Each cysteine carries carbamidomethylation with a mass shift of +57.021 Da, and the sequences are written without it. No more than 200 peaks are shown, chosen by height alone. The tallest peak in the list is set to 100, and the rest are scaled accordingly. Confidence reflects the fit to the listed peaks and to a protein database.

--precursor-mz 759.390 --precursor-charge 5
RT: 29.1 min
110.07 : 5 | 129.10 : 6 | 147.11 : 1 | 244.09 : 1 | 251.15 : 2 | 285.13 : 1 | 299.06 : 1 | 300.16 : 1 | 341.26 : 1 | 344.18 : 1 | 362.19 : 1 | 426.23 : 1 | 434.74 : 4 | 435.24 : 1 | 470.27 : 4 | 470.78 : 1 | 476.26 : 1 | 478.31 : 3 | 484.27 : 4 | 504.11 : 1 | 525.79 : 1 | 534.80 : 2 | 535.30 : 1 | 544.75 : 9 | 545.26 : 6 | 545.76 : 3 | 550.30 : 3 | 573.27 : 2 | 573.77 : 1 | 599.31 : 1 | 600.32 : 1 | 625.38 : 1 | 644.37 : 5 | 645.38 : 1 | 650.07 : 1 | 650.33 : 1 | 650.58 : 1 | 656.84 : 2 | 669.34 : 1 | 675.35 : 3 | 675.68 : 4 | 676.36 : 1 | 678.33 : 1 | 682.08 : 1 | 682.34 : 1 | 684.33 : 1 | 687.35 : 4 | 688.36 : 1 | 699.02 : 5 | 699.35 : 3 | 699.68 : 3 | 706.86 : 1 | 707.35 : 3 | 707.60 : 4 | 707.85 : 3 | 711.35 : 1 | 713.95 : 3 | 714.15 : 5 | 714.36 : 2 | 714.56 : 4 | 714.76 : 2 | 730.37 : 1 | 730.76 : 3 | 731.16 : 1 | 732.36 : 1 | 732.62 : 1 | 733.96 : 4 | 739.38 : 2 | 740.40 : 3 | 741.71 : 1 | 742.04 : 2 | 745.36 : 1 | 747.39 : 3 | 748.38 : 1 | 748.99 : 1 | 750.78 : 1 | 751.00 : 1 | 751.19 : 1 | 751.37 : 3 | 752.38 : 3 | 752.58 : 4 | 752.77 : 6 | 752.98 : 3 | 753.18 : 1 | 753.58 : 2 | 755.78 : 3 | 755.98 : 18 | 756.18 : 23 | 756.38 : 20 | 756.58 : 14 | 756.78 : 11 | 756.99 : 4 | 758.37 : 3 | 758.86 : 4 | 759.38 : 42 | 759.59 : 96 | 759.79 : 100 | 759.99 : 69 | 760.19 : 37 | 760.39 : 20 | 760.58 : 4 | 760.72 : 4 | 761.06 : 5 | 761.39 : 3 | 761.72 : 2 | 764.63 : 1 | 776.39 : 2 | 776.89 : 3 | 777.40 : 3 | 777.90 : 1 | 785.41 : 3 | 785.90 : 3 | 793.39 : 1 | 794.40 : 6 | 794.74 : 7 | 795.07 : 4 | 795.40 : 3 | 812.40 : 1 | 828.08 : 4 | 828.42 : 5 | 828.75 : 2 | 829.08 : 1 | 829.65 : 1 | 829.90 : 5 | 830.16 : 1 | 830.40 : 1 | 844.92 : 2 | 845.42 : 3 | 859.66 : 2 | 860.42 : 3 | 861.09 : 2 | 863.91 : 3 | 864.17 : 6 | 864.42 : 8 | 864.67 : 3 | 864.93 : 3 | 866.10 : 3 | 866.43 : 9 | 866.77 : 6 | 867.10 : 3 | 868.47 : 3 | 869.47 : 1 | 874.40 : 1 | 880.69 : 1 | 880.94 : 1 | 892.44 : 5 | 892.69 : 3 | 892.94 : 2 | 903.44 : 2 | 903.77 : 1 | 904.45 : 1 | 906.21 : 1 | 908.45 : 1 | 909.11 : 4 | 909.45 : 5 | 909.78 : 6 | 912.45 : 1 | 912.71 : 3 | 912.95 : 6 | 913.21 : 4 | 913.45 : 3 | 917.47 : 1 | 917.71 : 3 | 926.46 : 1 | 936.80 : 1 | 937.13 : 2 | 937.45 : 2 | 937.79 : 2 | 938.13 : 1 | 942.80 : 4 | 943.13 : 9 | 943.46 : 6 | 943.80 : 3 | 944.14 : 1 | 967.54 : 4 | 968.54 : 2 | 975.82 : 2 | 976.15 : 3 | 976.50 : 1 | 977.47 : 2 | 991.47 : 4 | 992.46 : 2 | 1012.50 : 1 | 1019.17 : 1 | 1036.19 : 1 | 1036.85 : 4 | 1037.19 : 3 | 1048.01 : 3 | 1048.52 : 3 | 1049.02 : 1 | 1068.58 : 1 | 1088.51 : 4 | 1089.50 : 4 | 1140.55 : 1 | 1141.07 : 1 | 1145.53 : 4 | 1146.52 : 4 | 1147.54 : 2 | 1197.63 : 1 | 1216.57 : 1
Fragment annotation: 147.11 y1; 550.30 y4; 687.35 y5; 344.18 y5^2; 669.34 y11^2; 776.39 y13^2; 844.92 y14^2; 926.46 y15^2; 1012.50 y17^2; 1048.01 y18^2; 699.02 y18^3; 741.71 y19^3; 794.40 y21^3; 828.08 y22^3; 866.10 y23^3; 909.11 y24^3; 942.80 y25^3; 975.82 y26^3; 713.95 y31^5; 341.26 b3; 478.31 b4; 625.38 b5; 740.40 b6; 868.47 b7; 434.74 b7^2; 967.54 b8; 484.27 b8^2; 1068.58 b9; 534.80 b9^2; 1197.63 b10; 599.31 b10^2; 706.86 b12^2; 1036.19 b28^3; 129.10 y1-H2O; 362.19 b6-NH3^2; 426.23 b7-NH3^2; 525.79 b9-H2O^2; 776.89 b14-H2O^2; 777.40 b14-NH3^2; 755.78 parent-H2O^5; 755.98 parent-NH3^5; 759.38 parent^5; 110.07 Imm-H; 435.24 b7^2 isotope; 535.30 b9^2 isotope; 688.36 y5 isotope; 699.35 y18^3 isotope; 699.68 y18^3 2nd isotope; 714.15 y31^5 isotope; 742.04 y19^3 isotope; 756.18 parent-NH3^5 isotope; 756.38 parent-NH3^5 2nd isotope; 756.58 parent-NH3^5 3rd isotope; 759.59 parent^5 isotope; 759.79 parent^5 2nd isotope; 759.99 parent^5 3rd isotope; 777.90 b14-NH3^2 isotope; 794.74 y21^3 isotope; 795.07 y21^3 2nd isotope; 795.40 y21^3 3rd isotope; 828.42 y22^3 isotope; 828.75 y22^3 2nd isotope; 829.08 y22^3 3rd isotope; 845.42 y14^2 isotope; 866.43 y23^3 isotope; 866.77 y23^3 2nd isotope; 867.10 y23^3 3rd isotope; 869.47 b7 isotope; 909.45 y24^3 isotope; 909.78 y24^3 2nd isotope; 943.13 y25^3 isotope; 968.54 b8 isotope; 976.15 y26^3 isotope; 1048.52 y18^2 isotope; 1049.02 y18^2 2nd isotope
Candidates, best first:
1. KVLHFDQVTENTTGKAATYHVDRSGNVHHQFQK - 0.90
Elemental formula: C166H254N52O51 | Theoretical neutral mass: 3791.8881 Da | Bonds covered: 21 of 32 | Residues the ladder does not order: K1-V2, T13-G14, A17-T18, V21-D22, R23-H28, Q30-Q32

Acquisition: The sample under study is from Homo sapiens. Proteins were digested with trypsin. The spectra were recorded with HCD fragmentation.